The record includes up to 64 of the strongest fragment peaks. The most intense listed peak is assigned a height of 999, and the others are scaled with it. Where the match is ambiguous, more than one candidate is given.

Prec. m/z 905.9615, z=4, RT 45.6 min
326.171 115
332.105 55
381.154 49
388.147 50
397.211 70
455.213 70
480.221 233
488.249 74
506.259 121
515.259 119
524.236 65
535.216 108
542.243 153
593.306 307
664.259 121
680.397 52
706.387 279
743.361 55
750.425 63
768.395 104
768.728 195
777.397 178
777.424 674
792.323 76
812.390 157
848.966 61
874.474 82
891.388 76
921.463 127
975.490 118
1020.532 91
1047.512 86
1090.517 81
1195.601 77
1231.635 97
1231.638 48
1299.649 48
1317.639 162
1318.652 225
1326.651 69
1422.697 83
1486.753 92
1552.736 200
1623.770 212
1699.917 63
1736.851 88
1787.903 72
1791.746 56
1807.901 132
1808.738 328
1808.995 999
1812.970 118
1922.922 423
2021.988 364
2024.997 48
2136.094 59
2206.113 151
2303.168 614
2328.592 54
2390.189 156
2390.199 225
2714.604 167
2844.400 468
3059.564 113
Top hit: DHGAVIIAPLDESPALVDAIAPEHVEFALDNPER - 99%
Molecular formula: C161H250N42O53; Calculated monoisotopic mass: 3619.8158 Da; Matched intensity: 63%; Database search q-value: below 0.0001; Protein: Histidinol dehydrogenase (hisD, Q9A5V1); Position in protein: 301-334; Protein's organism: Caulobacter vibrioides
Peak identities:
int(PLD) 326.171
b4 381.154
int(APLD) 397.211
int(PLDE) 455.213
b5 480.221
y4 515.259
int(PLDES) 542.243
b6 593.306
b7 706.387
y6 743.361
y21³⁺ 768.395
y21³⁺ M+1 768.728
b8 777.424
y14²⁺ 812.390
b9 874.474
y9 1090.517
y22²⁺ 1195.601
b12 1231.635
y24²⁺ 1317.639
b13 1318.652
y11 1326.651
y26²⁺ 1422.697
b15 1486.753
y13 1552.736
y14 1623.770
y15 1736.851
y16 1807.901
y17 1922.922
y18 2021.988
y20 2206.113
y21 2303.168
y22 2390.199
y26 2844.400

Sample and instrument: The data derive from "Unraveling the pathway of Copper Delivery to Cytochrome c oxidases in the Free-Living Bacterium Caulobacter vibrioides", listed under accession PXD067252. This one is from Caulobacter vibrioides NA1000. The digest was prepared with trypsin. For these measurements the instrument was timsTOF Pro.